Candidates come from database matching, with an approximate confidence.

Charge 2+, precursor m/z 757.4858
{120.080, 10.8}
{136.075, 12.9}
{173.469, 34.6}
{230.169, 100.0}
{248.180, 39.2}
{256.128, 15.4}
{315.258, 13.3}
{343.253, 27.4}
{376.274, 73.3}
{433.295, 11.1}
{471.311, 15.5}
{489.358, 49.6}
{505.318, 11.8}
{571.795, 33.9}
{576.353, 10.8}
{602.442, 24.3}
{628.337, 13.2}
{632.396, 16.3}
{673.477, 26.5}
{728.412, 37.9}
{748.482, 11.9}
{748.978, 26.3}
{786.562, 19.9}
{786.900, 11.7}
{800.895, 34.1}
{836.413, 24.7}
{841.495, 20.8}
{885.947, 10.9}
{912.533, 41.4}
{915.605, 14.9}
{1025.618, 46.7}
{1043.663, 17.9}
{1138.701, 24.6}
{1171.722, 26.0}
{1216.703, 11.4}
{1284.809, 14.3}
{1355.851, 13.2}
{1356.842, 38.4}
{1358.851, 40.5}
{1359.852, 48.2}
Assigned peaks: y1 = 376.27; y2 = 489.36; y3 = 602.44; y4 = 673.48; y5 = 786.56; y6 = 915.61; y7 = 1043.66; y8 = 1171.72; b1 = 343.25; b2 = 471.31; b4 = 728.41; b5 = 841.50; b6 = 912.53; b7 = 1025.62; b8 = 1138.70; a1 = 315.26; precursor-H2O 2+ = 748.48; precursor-NH3 2+ = 748.98; cleaved tag = 230.17
Putative peptide: [TMT6plex]-LQQELAIIK[TMT6plex] (0.99)
Modified residues: a TMT 6/10/11-plex tag on the N-terminus and a TMT 6/10/11-plex tag on K9 | Calculated monoisotopic mass: 1512.9645 Da | Mass error: -4.9 ppm | Intensity explained: 57% | Backbone bonds with an ion: 8 of 8 | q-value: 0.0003 | Protein: Protein MLP1 homolog (MLP1, G0SA56) | Residues: 1664-1672 | Protein's organism: Chaetomium thermophilum | Neutral mass: 1512.957 Da

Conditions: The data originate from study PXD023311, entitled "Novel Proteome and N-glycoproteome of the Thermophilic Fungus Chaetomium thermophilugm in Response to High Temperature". Species of origin: Thermochaetoides thermophila. The sample: strain: CGMCC 3.17990; material: mycelium; medium: CCM medium; time: 3 days growth; temperature: 30, 50 and 55 °C mixed in one TMT set; fraction: 13. Protease used: trypsin. Peptides were fragmented with HCD and the spectra were recorded on Q Exactive Plus.